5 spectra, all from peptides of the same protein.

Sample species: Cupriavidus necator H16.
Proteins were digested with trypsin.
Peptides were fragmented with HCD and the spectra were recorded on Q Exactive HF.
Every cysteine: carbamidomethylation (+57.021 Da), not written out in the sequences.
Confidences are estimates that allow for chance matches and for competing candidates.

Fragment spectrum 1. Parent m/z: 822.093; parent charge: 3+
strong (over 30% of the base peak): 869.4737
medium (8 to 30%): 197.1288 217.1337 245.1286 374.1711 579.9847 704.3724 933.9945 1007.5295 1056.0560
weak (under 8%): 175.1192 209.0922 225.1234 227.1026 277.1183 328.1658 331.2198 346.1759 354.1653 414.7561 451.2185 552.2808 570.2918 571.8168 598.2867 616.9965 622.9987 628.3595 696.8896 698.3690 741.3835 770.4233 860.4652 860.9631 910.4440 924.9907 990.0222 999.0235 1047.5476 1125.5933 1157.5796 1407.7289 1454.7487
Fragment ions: 175.1192: y(1); 197.1288: a(2); 209.0922: internal EP-H2O; 217.1337: internal PF-CO; 225.1234: b(2); 227.1026: internal EP; 245.1286: internal PF; 277.1183: internal FE; 328.1658: internal PTF-H2O; 331.2198: y(2); 346.1759: internal PTF; 354.1653: b(3); 374.1711: internal EPF; 414.7561: y(7)++; 451.2185: b(4); 570.2918: a(5); 571.8168: y(10)++; 598.2867: b(5); 628.3595: y(11)++; 696.8896: y(12)++; 704.3724: y(18)+++; 770.4233: y(13)++; 860.4652: y(15)-H2O++; 860.9631: y(15)-NH3++; 869.4737: y(15)++; 924.9907: y(16)-H2O++; 933.9945: y(16)++; 999.0235: y(17)-NH3++; 1007.5295: y(17)++; 1047.5476: y(18)-NH3++; 1056.0560: y(18)++; 1125.5933: y(10)-NH3
What it could be: {"[Gln->pyro-Glu]-QIEPFEPTFHLGQEVAVVERR": "almost certain, 99%"}

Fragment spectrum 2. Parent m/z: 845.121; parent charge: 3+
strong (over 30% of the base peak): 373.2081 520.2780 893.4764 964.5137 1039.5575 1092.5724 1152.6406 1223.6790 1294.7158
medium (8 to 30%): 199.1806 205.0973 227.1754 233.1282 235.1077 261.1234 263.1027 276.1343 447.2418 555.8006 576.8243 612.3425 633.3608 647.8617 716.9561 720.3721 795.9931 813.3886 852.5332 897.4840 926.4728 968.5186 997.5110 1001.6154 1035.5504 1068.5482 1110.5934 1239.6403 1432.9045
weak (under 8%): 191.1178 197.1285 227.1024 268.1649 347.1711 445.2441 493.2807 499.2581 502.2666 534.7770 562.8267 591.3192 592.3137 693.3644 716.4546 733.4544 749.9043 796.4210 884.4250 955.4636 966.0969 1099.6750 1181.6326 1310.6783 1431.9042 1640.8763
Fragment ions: 199.1806: a(2); 205.0973: internal GF; 227.1024: internal PE; 227.1754: b(2); 233.1282: internal PY-CO; 261.1234: internal PY; 276.1343: internal AFG; 347.1711: internal AAFG; 373.2081: y(3); 445.2441: internal APYI; 447.2418: y(7)++; 502.2666: y(4)-H2O; 520.2780: y(4); 576.8243: b(11)++; 612.3425: b(12)++; 633.3608: y(5); 647.8617: b(13)++; 749.9043: b(15)++; 796.4210: y(6); 893.4764: y(7); 897.4840: b(8); 964.5137: y(8); 968.5186: b(9); 1035.5504: y(9); 1039.5575: b(10); 1092.5724: y(10); 1152.6406: b(11); 1223.6790: b(12); 1239.6403: y(11); 1294.7158: b(13); 1310.6783: y(12); 1640.8763: b(17)
What it could be: {"LILSGFHEAALAAFGAAPYIFPEK": "almost certain, 99%"}

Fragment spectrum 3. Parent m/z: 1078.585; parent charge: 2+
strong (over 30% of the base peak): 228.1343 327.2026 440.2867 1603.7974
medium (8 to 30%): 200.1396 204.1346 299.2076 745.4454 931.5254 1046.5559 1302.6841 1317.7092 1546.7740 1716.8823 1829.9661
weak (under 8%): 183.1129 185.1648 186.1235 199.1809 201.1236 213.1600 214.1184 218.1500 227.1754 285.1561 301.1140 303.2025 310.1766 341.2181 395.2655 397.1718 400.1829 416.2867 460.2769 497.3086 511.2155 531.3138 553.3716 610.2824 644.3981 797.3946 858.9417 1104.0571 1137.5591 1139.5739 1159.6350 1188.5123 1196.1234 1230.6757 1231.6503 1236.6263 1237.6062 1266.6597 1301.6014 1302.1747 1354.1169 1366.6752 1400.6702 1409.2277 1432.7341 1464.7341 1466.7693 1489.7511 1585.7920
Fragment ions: 185.1648: internal LV-CO; 186.1235: y(2)-H2O; 199.1809: internal II-CO; 200.1396: a(2); 204.1346: y(2); 213.1600: internal LV; 227.1754: internal II; 228.1343: b(2); 285.1561: internal IGGG; 299.2076: a(3); 303.2025: y(3); 310.1766: b(3)-NH3; 327.2026: b(3); 341.2181: internal IIGG; 416.2867: y(4); 440.2867: b(4); 531.3138: y(5); 553.3716: b(5); 644.3981: y(6); 745.4454: y(7); 858.9417: y(17)++; 931.5254: y(8); 1046.5559: y(9); 1159.6350: y(10); 1230.6757: y(11); 1317.7092: y(12); 1432.7341: y(13); 1489.7511: y(14); 1546.7740: y(15); 1585.7920: y(16)-H2O; 1603.7974: y(16); 1716.8823: y(17); 1829.9661: y(18)
What it could be: {"NLVIIGGGDSALDWTLDLVGK": "almost certain, 99%"}

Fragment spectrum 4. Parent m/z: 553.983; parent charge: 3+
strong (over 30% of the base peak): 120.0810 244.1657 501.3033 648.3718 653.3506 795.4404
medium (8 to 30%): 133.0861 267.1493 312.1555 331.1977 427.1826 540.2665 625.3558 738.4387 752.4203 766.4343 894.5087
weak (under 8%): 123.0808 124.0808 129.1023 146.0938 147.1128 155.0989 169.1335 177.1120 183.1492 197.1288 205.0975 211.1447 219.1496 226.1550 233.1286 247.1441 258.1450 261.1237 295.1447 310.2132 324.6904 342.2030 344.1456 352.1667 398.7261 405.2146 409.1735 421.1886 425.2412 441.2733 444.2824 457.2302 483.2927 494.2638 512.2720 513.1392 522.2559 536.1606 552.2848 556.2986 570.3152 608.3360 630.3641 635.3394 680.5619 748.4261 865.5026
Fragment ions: 120.0810: imm. F; 129.1023: y(1)-H2O; 147.1128: y(1); 169.1335: internal PV-CO; 183.1492: a(2); 197.1288: internal PV; 205.0975: internal FG; 211.1447: b(2); 219.1496: internal VF-CO; 226.1550: y(2)-H2O; 244.1657: y(2); 247.1441: internal VF; 258.1450: internal GLS; 267.1493: internal FF-CO; 295.1447: internal FF; 310.2132: b(3); 312.1555: internal PVD; 324.6904: y(6)++; 331.1977: y(3); 342.2030: internal DLL; 344.1456: internal DDL; 352.1667: internal FFG; 405.2146: internal FGLS; 425.2412: b(4); 427.1826: internal PVDD; 441.2733: internal DLLV; 444.2824: y(4); 457.2302: internal DDLL; 483.2927: y(5)-H2O; 501.3033: y(5); 512.2720: a(5); 522.2559: b(5)-H2O; 540.2665: b(5); 625.3558: a(6); 630.3641: y(6)-H2O; 635.3394: b(6)-H2O; 648.3718: y(6); 653.3506: b(6); 738.4387: a(7); 748.4261: b(7)-H2O; 766.4343: b(7); 795.4404: y(7); 865.5026: b(8); 894.5087: y(8)
What it could be: {"LPVDDLLVFFGLSPK": "almost certain, 99%"}

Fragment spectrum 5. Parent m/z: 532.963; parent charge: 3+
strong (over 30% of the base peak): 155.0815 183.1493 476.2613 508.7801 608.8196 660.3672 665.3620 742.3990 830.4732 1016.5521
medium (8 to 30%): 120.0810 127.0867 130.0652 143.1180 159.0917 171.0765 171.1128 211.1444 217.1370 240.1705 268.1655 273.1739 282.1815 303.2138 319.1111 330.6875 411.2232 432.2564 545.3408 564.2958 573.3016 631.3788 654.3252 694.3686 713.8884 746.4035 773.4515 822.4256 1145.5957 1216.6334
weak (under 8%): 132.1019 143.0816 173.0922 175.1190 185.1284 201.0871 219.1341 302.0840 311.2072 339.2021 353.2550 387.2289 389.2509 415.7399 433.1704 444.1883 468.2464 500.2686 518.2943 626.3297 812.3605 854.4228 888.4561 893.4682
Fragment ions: 127.0867: internal GP-CO; 143.1180: a(2); 155.0815: internal GP; 159.0917: imm. W; 171.1128: b(2); 173.0922: internal AE-CO; 183.1493: internal PI-CO; 185.1284: internal IA; 201.0871: internal AE; 211.1444: internal PI; 240.1705: a(3); 268.1655: b(3); 273.1739: y(4)++; 282.1815: internal PIA; 303.2138: y(2); 330.6875: y(5)++; 339.2021: internal GPIA; 387.2289: y(6)++; 411.2232: internal PIAE; 415.7399: y(7)++; 432.2564: y(3); 444.1883: internal AEWG; 476.2613: y(12)+++; 500.2686: y(8)-NH3++; 508.7801: y(8)++; 545.3408: y(4); 564.2958: y(9)-H2O++; 573.3016: y(9)++; 608.8196: y(10)++; 654.3252: internal PIAEWG; 660.3672: y(5); 665.3620: y(11)++; 713.8884: y(12)++; 742.3990: y(13)++; 773.4515: y(6); 830.4732: y(7); 1016.5521: y(8); 1145.5957: y(9); 1216.6334: y(10)
What it could be: {"LGPIAEWGLDLERK": "almost certain, 99%"}

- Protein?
  Ferredoxin--NADP reductase 2 (H16_A2592, Q0K8J6).

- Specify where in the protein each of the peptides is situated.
  QIEPFEPTFHLGQEVAVVERR (97-117), NLVIIGGGDSALDWTLDLVGK (178-198), LPVDDLLVFFGLSPK (262-276), LGPIAEWGLDLERK (277-290), LILSGFHEAALAAFGAAPYIFPEK (321-344).

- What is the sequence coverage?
  covered=95; length=369 residues; coverage=26%